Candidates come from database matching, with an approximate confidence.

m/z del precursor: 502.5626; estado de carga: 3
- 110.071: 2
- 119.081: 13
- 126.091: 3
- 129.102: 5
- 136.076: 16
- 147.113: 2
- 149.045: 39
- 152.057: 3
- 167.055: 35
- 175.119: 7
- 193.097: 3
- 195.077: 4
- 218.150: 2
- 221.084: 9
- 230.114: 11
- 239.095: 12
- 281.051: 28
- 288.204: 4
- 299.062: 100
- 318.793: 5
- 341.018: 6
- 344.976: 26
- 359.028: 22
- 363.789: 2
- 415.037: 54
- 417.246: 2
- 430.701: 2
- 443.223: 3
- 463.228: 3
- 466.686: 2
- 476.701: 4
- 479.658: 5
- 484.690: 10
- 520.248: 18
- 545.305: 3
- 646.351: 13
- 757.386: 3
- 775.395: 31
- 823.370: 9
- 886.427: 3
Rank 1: GGRFSSSSGYGGGSSR
Assignment confidence: very likely
Runners-up: nothing close
Modified residues: none
Precursor mass error: +0.3 ppm
Share of listed intensity explained: 10%
From protein: Keratin, type I cytoskeletal 9 (KRT9, P35527)
Position in protein: 44-59
Species: Homo sapiens
Matched peaks:
- 110.071: 2 (?)
- 119.081: 13 (?)
- 126.091: 3 (?)
- 129.102: 5 (?)
- 136.076: 16 (imm Y)
- 147.113: 2 (?)
- 149.045: 39 (?)
- 152.057: 3 (?)
- 167.055: 35 (?)
- 175.119: 7 (y1)
- 193.097: 3 (?)
- 195.077: 4 (?)
- 218.150: 2 (?)
- 221.084: 9 (?)
- 230.114: 11 (?)
- 239.095: 12 (?)
- 281.051: 28 (?)
- 288.204: 4 (?)
- 299.062: 100 (?)
- 318.793: 5 (?)
- 341.018: 6 (?)
- 344.976: 26 (?)
- 359.028: 22 (?)
- 363.789: 2 (?)
- 415.037: 54 (?)
- 417.246: 2 (?)
- 430.701: 2 (?)
- 443.223: 3 (?)
- 463.228: 3 (y5)
- 466.686: 2 (?)
- 476.701: 4 (?)
- 479.658: 5 (?)
- 484.690: 10 (?)
- 520.248: 18 (y6)
- 545.305: 3 (?)
- 646.351: 13 (?)
- 757.386: 3 (?)
- 775.395: 31 (?)
- 823.370: 9 (b9)
- 886.427: 3 (?)

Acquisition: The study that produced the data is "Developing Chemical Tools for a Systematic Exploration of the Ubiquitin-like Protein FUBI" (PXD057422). The biological source of the sample is Homo sapiens. Experimental condition: strain: HEK293T; material: cell lysate pulldown; extract: neutravidin affinity pulldown. Digested with trypsin. Source instrument: Orbitrap Exploris 480. Fragments with a clear isotope pattern were recalculated as singly charged ions.